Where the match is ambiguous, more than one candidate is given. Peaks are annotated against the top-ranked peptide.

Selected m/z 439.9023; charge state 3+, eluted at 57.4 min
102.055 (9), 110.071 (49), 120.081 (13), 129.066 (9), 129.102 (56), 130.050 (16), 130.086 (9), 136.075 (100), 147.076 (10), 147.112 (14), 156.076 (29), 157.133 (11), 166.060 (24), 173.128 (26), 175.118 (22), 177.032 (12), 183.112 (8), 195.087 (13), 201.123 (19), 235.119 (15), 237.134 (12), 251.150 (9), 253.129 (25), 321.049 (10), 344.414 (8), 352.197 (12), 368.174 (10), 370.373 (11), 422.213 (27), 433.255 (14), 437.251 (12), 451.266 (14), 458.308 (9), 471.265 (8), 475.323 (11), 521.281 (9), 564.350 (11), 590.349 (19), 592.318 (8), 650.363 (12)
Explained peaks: 156.076 y1 +H; 253.129 y2 +P; 352.197 y3 +V; 195.087 b2 +GH; 422.213 b4 +QV; 521.281 b5 +V; 592.318 b6 +A; 235.119 y2-H2O; 110.071 H immonium
Hits:
* GHQVVASSSLVPH | 99%
Mods: none; Formula: C57H92N18O18; Calculated monoisotopic mass: 1316.6837 Da; Error: +1.0 ppm; Matched intensity: 26%; Bonds covered: 7 of 12; Protein match: Alanine--tRNA ligase (alaS, Q8X3W8); Residues whose order the peaks leave open: G1-H2, Q3-V4, S7-L10

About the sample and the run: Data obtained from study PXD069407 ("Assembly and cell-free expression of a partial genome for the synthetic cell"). Conditions of this sample: material: cell-free expression reaction (PURE system); time: 16 h at 37 °C; extract: tryptic digest. Cleaved with trypsin. Instrument | Q Exactive.